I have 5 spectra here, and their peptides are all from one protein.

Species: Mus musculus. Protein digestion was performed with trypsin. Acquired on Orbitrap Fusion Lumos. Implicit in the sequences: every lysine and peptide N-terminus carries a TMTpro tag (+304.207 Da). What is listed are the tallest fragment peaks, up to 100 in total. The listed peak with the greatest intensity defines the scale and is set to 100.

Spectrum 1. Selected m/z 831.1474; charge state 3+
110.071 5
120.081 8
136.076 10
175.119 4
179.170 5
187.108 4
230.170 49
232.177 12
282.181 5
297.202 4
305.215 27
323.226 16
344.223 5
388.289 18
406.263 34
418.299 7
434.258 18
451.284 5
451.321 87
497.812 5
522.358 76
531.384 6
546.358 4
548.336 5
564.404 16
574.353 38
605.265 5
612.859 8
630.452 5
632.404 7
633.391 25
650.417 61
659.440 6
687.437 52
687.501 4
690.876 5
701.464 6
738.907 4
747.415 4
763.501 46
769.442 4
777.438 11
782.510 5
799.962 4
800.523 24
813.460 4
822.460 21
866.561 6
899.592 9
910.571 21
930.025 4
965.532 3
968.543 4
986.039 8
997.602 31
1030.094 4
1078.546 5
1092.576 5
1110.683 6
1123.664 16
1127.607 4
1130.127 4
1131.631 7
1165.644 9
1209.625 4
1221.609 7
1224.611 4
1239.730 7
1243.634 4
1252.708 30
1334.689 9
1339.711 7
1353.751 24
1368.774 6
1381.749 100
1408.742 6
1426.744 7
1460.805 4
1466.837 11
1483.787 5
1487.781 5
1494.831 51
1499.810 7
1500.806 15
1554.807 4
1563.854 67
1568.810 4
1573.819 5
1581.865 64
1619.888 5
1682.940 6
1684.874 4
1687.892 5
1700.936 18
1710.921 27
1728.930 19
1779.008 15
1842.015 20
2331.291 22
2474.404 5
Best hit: EKQEEELSFLQAK (0.99)
Assigned peaks:
1381.749 b6
451.321 y1
522.358 y2
1563.854 b8-H2O
1581.865 b8
650.417 y3
1494.831 b7
763.501 y4
406.263 a1
997.602 y6
1252.708 b5
305.215 cleaved tag
1710.921 b9-H2O
633.391 y3-NH3
1353.751 a6
910.571 y5
1842.015 b10
1728.930 b9
1700.936 a9
434.258 b1
1123.664 b4
1466.837 a7
120.081 Imm-F
1239.730 y8
632.404 y3-H2O
1110.683 y7
866.561 b2
1368.774 y9
497.812 b3++

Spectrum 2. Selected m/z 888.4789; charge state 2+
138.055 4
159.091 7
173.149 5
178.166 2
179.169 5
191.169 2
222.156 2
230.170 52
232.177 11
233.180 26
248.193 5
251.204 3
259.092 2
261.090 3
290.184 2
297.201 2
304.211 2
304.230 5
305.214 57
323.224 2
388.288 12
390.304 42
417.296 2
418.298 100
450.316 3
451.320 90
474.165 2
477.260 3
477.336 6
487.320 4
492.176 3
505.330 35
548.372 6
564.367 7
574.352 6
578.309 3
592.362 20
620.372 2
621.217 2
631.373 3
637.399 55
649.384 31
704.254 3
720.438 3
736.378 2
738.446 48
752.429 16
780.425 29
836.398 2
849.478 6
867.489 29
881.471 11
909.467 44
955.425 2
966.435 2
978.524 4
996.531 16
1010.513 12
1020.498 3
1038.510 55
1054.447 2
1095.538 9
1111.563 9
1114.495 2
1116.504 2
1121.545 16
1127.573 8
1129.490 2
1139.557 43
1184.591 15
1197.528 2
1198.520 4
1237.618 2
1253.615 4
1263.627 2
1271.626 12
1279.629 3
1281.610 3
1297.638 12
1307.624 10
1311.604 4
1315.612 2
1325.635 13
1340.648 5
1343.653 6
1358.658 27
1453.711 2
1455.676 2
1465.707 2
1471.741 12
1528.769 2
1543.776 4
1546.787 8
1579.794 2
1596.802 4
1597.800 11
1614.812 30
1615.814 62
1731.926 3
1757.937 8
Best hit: LSSGMEETWK (0.99)
Assigned peaks:
418.298 b1
451.320 y1
305.214 cleaved tag
637.399 y2
1038.510 b7
738.446 y3
909.467 b6
1139.557 b8
390.304 a1
505.330 b2
649.384 b4
867.489 y4
780.425 b5
1358.658 y9
592.362 b3
1121.545 b8-H2O
752.429 a5
996.531 y5
1184.591 y7
1325.635 b9
1010.513 a7
1271.626 y8
1297.638 a9
881.471 a6
1307.624 b9-H2O
1111.563 a8
1127.573 y6
159.091 Imm-W
564.367 a3
849.478 y4-H2O
574.352 b3-H2O
477.336 a2
1340.648 y9-H2O
1253.615 y8-H2O
487.320 b2-H2O
978.524 y5-H2O
631.373 b4-H2O
720.438 y3-H2O
1020.498 b7-H2O
261.090 int. ME
620.372 y2-NH3
259.092 int. EE

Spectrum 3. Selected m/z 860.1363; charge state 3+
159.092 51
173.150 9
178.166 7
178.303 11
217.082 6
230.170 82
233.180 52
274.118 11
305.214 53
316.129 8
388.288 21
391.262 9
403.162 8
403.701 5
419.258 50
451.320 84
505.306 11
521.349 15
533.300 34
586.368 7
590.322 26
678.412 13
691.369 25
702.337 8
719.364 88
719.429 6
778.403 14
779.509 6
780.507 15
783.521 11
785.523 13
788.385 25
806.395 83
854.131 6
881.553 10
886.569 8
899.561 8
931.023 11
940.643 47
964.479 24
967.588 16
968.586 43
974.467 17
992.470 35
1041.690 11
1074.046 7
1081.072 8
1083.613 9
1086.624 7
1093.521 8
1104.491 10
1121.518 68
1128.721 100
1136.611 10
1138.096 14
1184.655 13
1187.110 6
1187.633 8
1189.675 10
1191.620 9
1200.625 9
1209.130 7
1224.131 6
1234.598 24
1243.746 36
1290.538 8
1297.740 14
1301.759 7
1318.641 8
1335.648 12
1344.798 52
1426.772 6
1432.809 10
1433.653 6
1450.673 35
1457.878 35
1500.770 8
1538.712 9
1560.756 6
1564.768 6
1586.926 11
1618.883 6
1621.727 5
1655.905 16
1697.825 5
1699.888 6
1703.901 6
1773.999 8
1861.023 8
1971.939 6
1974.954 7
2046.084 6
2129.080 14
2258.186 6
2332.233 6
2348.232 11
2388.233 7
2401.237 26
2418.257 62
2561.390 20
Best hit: NNGESWELTDSTGKK (0.99)
Assigned peaks:
1128.721 y5
719.364 b4
451.320 y1
806.395 b5
1121.518 b7
305.214 cleaved tag
1344.798 y7
159.092 Imm-W
419.258 b1
940.643 y3
1243.746 y6
1457.878 y8
992.470 b6
1450.673 b10
533.300 b2
590.322 b3
788.385 b5-H2O
691.369 a4
964.479 a6
1234.598 b8
974.467 b6-H2O
521.349 y4++
778.403 a5
678.412 int. STGK
1335.648 b9
1041.690 y4
1586.926 y9
505.306 a2
274.118 int. SW
1104.491 b7-NH3
391.262 a1
1093.521 a7
403.162 int. ESW
702.337 b4-NH3
316.129 int. WE
217.082 int. ES
1433.653 b10-NH3
2046.084 y13
854.131 precursor-H2O+++
1621.727 b12-NH3

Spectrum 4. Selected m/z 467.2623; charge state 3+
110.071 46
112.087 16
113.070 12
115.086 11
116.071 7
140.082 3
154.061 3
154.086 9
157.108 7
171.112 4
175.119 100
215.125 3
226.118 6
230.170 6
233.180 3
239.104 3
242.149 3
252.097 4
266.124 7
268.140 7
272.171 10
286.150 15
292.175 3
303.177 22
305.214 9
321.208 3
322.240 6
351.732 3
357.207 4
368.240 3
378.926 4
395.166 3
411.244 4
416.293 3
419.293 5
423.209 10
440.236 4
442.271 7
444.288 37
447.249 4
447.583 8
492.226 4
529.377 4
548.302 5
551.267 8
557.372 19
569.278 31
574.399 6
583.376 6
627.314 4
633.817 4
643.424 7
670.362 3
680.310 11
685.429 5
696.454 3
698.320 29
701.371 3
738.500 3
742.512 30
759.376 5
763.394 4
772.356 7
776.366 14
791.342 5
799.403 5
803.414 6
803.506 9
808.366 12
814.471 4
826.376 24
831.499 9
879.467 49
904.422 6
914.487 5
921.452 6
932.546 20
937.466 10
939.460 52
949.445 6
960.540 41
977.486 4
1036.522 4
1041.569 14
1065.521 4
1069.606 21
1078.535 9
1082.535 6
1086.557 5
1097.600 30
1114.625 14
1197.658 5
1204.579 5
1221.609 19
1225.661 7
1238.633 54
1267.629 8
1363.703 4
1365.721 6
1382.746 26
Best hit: RLQEEHQR (0.99)
Assigned peaks:
175.119 y1
939.460 y7
110.071 Imm-H
960.540 b5
569.278 y4
1097.600 b6
698.320 y5
826.376 y6
303.177 y2
1069.606 a6
932.546 a5
557.372 b2-NH3
112.087 Imm-R-NH3
286.150 y2-NH3
808.366 y6-H2O
680.310 y5-H2O
423.209 y3-NH3
803.506 a4
305.214 cleaved tag
831.499 b4
551.267 y4-H2O
266.124 int. HQ
1225.661 b7
157.108 y1-H2O
574.399 b2
921.452 y7-H2O
685.429 b3-NH3
1197.658 a7
814.471 b4-NH3
440.236 y3
395.166 int. EHQ
242.149 int. LQ
351.732 b3++

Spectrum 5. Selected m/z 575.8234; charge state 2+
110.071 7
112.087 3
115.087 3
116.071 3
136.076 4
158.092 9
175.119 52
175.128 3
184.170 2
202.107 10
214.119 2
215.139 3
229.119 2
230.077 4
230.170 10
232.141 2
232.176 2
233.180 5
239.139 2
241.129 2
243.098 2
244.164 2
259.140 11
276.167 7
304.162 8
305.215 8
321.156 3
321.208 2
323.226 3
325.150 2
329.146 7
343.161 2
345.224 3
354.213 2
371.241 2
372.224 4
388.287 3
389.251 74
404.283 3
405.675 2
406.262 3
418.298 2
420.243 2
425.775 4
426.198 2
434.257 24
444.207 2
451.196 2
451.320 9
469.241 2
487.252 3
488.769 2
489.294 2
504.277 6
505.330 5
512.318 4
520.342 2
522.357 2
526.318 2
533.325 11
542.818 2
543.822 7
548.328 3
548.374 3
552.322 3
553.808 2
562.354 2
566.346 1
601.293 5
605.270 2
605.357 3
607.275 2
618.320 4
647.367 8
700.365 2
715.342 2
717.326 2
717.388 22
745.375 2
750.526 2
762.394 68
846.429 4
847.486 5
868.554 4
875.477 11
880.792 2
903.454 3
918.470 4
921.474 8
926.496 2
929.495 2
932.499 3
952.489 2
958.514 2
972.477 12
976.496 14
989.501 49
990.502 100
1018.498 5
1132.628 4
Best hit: EVNDLTR (0.99)
Assigned peaks:
389.251 y3
762.394 b4
175.119 y1
434.257 b1
717.388 y6
533.325 b2
259.140 y2-NH3
875.477 b5
158.092 y1-NH3
305.215 cleaved tag
647.367 b3
329.146 int. VND
276.167 y2
504.277 y4
847.486 a5
601.293 y5-NH3
505.330 a2
618.320 y5
230.077 int. ND
372.224 y3-NH3
406.262 a1
112.087 Imm-R-NH3
215.139 int. LT
487.252 y4-NH3
745.375 b4-NH3
371.241 y3-H2O
444.207 int. NDLT
700.365 y6-NH3
958.514 b6-H2O
229.119 int. DL
214.119 int. VN
343.161 int. NDL

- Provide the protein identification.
  Periplakin (Ppl, Q9R269).